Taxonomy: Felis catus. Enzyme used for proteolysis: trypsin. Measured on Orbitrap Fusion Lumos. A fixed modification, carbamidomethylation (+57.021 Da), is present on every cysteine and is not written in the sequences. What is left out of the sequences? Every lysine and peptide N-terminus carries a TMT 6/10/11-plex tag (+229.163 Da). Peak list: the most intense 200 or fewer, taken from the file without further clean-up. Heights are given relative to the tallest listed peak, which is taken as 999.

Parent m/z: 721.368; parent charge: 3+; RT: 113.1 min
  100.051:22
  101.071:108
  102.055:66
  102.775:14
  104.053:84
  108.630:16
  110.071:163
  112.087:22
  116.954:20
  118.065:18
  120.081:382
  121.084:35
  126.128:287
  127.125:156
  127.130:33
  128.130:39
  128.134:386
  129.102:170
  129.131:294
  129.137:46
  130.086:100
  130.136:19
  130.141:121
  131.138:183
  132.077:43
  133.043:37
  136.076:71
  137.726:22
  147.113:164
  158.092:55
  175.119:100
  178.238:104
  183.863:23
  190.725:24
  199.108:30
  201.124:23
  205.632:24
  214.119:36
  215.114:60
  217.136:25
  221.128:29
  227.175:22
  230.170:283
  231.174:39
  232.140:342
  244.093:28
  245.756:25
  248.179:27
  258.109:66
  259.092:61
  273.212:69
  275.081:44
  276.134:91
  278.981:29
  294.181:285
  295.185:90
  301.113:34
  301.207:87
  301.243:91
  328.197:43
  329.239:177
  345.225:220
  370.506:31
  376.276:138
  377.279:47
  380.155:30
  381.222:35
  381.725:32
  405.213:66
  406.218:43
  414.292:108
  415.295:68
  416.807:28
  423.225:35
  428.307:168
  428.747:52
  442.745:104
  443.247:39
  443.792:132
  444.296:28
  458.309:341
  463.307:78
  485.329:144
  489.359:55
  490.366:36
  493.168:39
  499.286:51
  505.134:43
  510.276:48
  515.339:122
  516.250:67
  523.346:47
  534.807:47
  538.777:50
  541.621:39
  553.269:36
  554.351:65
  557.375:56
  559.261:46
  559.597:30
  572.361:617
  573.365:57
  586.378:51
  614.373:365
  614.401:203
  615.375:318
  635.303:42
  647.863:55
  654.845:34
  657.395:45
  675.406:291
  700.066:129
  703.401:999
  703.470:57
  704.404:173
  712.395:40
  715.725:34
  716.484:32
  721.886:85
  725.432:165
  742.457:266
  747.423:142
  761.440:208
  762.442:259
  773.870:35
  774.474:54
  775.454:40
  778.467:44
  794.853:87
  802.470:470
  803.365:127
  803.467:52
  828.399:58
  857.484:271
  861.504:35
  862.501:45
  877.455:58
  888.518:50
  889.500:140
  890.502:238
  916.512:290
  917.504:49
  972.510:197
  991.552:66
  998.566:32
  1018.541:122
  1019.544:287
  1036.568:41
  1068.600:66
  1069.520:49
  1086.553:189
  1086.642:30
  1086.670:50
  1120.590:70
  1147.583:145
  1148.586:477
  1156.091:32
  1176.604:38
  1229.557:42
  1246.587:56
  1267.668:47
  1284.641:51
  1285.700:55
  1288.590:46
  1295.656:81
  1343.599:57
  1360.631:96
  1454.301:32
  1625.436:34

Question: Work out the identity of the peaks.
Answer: b5 (703.40), b4 (572.36), b6 (802.47), reporter (128.13), y2 (232.14), y4 (458.31), reporter (129.13), a5 (675.41), b7 (916.51), reporter (126.13), cleaved tag (230.17), y8 (857.48), y7 (742.46), y3 (345.23), y6 (614.40), y9 (972.51), y10 (1086.55), reporter (131.14), b1 (329.24), b5 isotope (704.40), b2 (428.31), y7-NH3 (725.43), reporter (127.13), b3 (515.34), reporter (130.14), imm(Q) (101.07), y1 (175.12), y12 (1360.63), a1 (301.24), imm(M) (104.05), b4-H2O (554.35), y2-NH3 (215.11), y12-NH3 (1343.60), b4 isotope (573.37), y11 (1246.59), y5 (557.38), y1-NH3 (158.09), a6 (774.47), b6 isotope (803.47), a7 (888.52), y10-NH3 (1069.52), reporter (129.14), b10-NH3 (1288.59), int. NC (275.08), y3-NH3 (328.20), int. CNDD (505.13), y11-NH3 (1229.56), reporter (128.13), cleaved tag isotope (231.17), imm(C(cam)) (133.04), int. VN (214.12), int. DQG (301.11), reporter (127.13), int. DQ (244.09), int. LL (227.18), imm(R-NH3) (112.09), reporter (130.14)

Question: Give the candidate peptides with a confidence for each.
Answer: VVSGMVNCNDDQGVLLGR [very high]

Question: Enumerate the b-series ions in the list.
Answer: b1, b2, b3, b4, b5, b6 and b7.

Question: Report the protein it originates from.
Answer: Protein-glutamine gamma-glutamyltransferase 2 (TGM2, A0ABI7XYT1), residues 312 to 329.

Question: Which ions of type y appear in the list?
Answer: y1, y2, y3, y4, y5, y6, y7, y8, y9, y10, y11 and y12.